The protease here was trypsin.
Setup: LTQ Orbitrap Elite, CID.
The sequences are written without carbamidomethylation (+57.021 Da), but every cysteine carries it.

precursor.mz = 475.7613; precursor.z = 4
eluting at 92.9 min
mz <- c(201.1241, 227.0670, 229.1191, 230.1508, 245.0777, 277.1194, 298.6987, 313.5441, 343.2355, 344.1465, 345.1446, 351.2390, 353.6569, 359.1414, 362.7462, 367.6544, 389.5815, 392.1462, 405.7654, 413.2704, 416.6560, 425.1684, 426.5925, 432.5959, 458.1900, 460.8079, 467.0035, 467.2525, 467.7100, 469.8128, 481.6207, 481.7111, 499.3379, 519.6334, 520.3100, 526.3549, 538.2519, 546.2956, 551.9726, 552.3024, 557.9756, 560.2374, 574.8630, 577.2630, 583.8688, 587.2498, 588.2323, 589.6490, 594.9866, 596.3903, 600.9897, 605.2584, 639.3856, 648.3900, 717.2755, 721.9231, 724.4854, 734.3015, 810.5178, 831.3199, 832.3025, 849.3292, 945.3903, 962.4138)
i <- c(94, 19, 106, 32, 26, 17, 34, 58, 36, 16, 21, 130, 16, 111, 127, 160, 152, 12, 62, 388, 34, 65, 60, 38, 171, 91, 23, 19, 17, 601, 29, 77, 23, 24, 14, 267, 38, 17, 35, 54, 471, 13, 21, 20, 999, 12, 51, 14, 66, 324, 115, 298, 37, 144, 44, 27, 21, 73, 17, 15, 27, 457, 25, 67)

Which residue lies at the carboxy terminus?
Lysine, K.

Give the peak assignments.
499.3379 is y4 | 596.3903 is y5 +P | 298.6987 is y5 2+ | 724.4854 is y6 +K | 362.7462 is y6 2+ | 413.2704 is y7 2+ +T | 469.8128 is y8 2+ +I | 313.5441 is y8 3+ | 526.3549 is y9 2+ +I | 351.2390 is y9 3+ | 583.8688 is y10 2+ +D | 389.5815 is y10 3+ | 648.3900 is y11 2+ +E | 432.5959 is y11 3+ | 721.9231 is y12 2+ +F | 481.6207 is y12 3+ | 519.6334 is y13 3+ +N | 557.9756 is y14 3+ +D | 600.9897 is y15 3+ +E | 229.1191 is b2 +VE | 344.1465 is b3 +D | 458.1900 is b4 +N | 605.2584 is b5 +F | 734.3015 is b6 +E | 849.3292 is b7 +D | 962.4138 is b8 +I | 460.8079 is y8-H2O 2+ | 574.8630 is y10-H2O 2+ | 639.3856 is y11-H2O 2+ | 587.2498 is b5-H2O | 588.2323 is b5-NH3 | 717.2755 is b6-NH3 | 831.3199 is b7-H2O | 832.3025 is b7-NH3 | 945.3903 is b8-NH3 | 201.1241 is a2 | 577.2630 is a5 | 227.0670 is int(ED-H2O) | 230.1508 is int(TK) | 245.0777 is int(ED) | 277.1194 is int(FE) | 343.2355 is int(ITK) | 392.1462 is int(FED)

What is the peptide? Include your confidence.
1. VEDNFEDIITKPPVRK: 99%